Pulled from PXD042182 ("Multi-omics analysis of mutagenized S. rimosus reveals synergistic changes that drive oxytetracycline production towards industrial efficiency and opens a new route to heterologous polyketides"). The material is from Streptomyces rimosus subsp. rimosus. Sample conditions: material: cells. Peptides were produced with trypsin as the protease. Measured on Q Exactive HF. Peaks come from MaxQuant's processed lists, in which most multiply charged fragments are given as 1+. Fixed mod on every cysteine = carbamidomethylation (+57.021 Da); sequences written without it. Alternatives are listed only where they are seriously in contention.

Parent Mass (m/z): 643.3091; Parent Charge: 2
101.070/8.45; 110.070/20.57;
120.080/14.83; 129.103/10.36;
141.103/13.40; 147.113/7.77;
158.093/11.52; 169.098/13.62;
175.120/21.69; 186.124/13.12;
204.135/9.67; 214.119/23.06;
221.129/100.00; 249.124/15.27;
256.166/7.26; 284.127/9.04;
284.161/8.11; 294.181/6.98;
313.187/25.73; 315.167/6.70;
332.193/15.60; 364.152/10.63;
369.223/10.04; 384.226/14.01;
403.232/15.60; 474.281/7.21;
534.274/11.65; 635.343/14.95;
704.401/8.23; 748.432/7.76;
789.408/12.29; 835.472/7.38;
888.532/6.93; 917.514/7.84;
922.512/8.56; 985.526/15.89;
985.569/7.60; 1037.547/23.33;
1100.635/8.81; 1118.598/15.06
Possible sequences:
  TFDSSLTMAQGK (high)
Monoisotopic mass: 1284.6020 Da; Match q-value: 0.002; From protein: Glyceraldehyde-3-phosphate dehydrogenase 2 (gap2, A0ABY3Z951); Position in protein: 294-305; Precursor neutral mass: 1284.604 Da; Specificity: one end was not made by the enzyme
Fragment annotation:
101.070/8.45 (imm(Q)); 110.070/20.57 (unknown);
120.080/14.83 (imm(F)); 129.103/10.36 (y1-18);
141.103/13.40 (unknown); 147.113/7.77 (y1);
158.093/11.52 (unknown); 169.098/13.62 (unknown);
175.120/21.69 (unknown); 186.124/13.12 (y2-18);
204.135/9.67 (y2); 214.119/23.06 (unknown);
221.129/100.00 (a2); 249.124/15.27 (b2);
256.166/7.26 (unknown); 284.127/9.04 (unknown);
284.161/8.11 (unknown); 294.181/6.98 (unknown);
313.187/25.73 (unknown); 315.167/6.70 (y3-17);
332.193/15.60 (y3); 364.152/10.63 (b3);
369.223/10.04 (unknown); 384.226/14.01 (unknown);
403.232/15.60 (y4); 474.281/7.21 (unknown);
534.274/11.65 (y5); 635.343/14.95 (unknown);
704.401/8.23 (unknown); 748.432/7.76 (unknown);
789.408/12.29 (unknown); 835.472/7.38 (unknown);
888.532/6.93 (unknown); 917.514/7.84 (unknown);
922.512/8.56 (unknown); 985.526/15.89 (unknown);
985.569/7.60 (unknown); 1037.547/23.33 (unknown);
1100.635/8.81 (unknown); 1118.598/15.06 (unknown)